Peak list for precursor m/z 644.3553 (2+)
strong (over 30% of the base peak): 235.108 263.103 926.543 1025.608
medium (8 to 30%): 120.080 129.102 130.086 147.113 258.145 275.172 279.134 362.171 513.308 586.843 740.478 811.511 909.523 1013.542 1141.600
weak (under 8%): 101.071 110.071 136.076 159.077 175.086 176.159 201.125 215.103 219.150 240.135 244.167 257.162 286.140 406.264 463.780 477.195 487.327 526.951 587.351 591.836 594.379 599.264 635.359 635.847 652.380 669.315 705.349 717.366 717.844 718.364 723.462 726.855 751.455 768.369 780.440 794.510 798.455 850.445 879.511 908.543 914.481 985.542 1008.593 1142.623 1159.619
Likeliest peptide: DFVDAPRLVQK (secure, 99%)
Elemental formula: C58H94N16O17 | Calculated monoisotopic mass: 1286.6983 Da | Intensity explained: 82% | Backbone bonds with an ion: 9 of 10 | Precursor neutral mass: 1286.696 Da | Order not fixed by the main ion series: P6-R7
Identified fragments: 101.071: imm(Q); 120.080: imm(F); 129.102: y1-H2O; 130.086: y1-NH3; 147.113: y1; 215.103: internal-VD; 235.108: a2; 257.162: y2-H2O; 258.145: y2-NH3; 263.103: b2; 275.172: y2; 286.140: internal-VDA; 362.171: b3; 406.264: y7^2; 463.780: y8^2; 477.195: b4; 487.327: y4; 513.308: y9^2; 586.843: y10^2; 635.847: parent-NH3^2; 740.478: y6; 811.511: y7; 909.523: y8-NH3; 914.481: b8; 926.543: y8; 985.542: a9; 1008.593: y9-NH3; 1013.542: b9; 1025.608: y9; 1141.600: b10

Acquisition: The biological source of the sample is Homo sapiens. Peptides were generated by digestion with trypsin. Fragmentation technique: HCD.